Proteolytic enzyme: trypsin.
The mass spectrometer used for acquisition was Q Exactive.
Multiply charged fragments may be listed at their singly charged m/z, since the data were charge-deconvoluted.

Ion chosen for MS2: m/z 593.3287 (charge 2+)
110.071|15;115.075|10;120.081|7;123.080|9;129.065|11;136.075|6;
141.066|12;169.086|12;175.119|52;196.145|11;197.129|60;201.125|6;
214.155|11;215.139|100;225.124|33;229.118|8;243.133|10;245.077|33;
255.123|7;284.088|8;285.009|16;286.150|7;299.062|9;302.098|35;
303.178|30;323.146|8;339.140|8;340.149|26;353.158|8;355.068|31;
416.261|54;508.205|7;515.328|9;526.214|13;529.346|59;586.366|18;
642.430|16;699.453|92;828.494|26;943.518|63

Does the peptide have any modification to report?
No, none.

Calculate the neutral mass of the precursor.
Using (m/z − 1.00728) × 2, the mass is 1184.643 Da.

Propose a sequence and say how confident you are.
ELDEGLILQR
How sure: very strong, 99%

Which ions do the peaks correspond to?
y1 175.119, y2 303.178, y3 416.261, y4 529.346, y5 642.430, y6 699.453, y7 828.494, y8 943.518, b2 243.133, y2-NH3 286.150, b2-H2O 225.124, b3-H2O 340.149, b5-H2O 526.214, a2 215.139, int(LD-CO) 201.125, int(LD) 229.118, int(DE) 245.077, int(DEG-H2O) 284.088, int(DEG) 302.098

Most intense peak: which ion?
That peak, m/z 215.139, is a2: the first 2 residues (EL), charge 1+, minus CO.

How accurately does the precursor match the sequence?
The theoretical value, m/z 593.3273, yields a relative error of +2.3 ppm.

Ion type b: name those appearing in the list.
b2.